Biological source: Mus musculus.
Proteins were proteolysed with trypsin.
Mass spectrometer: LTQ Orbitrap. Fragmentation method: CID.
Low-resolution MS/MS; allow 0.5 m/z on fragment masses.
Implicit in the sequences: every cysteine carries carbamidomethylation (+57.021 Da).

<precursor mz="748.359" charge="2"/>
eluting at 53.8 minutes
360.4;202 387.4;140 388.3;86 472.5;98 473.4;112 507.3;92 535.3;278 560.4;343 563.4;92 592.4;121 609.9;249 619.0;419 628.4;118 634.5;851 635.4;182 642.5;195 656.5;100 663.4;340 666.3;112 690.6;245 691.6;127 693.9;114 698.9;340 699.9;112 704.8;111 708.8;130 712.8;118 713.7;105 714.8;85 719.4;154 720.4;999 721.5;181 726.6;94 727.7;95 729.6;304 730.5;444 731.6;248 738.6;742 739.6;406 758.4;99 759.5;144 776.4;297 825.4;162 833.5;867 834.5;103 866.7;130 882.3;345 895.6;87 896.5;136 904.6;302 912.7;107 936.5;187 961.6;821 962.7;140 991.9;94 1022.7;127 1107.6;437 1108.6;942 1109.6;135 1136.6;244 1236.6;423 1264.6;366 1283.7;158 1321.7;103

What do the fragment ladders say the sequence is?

Since the precursor at m/z 748.359 has charge 2+, its neutral mass is 1494.703 Da.

We read the y series from the C-terminus, starting from water plus a proton (19.018):
y ion 473.4: +454.4 = a gap of unknown composition
y ion 560.4: +87.0 = S
y ion 720.4: +160.0 = C(+57.02)
y ion 833.5: +113.1 = L/I
y ion 904.6: +71.1 = A
y ion 961.6: +57.0 = G
y ion 1108.6: +147.0 = F
y ion 1236.6: +128.0 = K/Q
Delta mass, final y ion to intact peptide (MH+): 259.1 = possibly C(+57.02) + V, or K/Q + M

With a proton (1.007) as the starting point, the b ladder from the N-terminus reads:
b ion 535.3: +534.3 = a gap of unknown composition
b ion 592.4: +57.1 = G
b ion 663.4: +71.0 = A
b ion 776.4: +113.0 = L/I
b ion 936.5: +160.1 = C(+57.02)
b ion 1136.6: +200.1 = possibly A + E, or L/I + S, or T + V
b ion 1264.6: +128.0 = K/Q
b ion 1321.7: +57.1 = G
Subtracting water and the last b ion from MH+: 156.0 = R

Joining the ladders at b 1136.6 and y 473.4: 113.3 = L/I

These steps get as far as [259.1 Da](K/Q)FGALCSL(K/Q)GR, leaving the gaps open. L is written for L/I.

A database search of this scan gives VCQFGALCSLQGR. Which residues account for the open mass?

Gap 259.1 -> VC[Carbamidomethyl] (259.099)
Total: 1494.707 Da calculated, 1494.703 Da from the precursor.

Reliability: near certain, 99%
Fragment assignments:
473.4	y4
560.4	y5
720.4	y6
833.5	y7
904.6	y8
961.6	y9
1108.6	y10
1236.6	y11
619.0	y11^2
698.9	y12^2
535.3	b4
592.4	b5
663.4	b6
776.4	b7
936.5	b8
1136.6	b10
1264.6	b11
1321.7	b12
758.4	b7-H2O
507.3	a4
360.4	y3 or a3
721.5	y6+i
834.5	y7+i
962.7	y9+i
1109.6	y10+i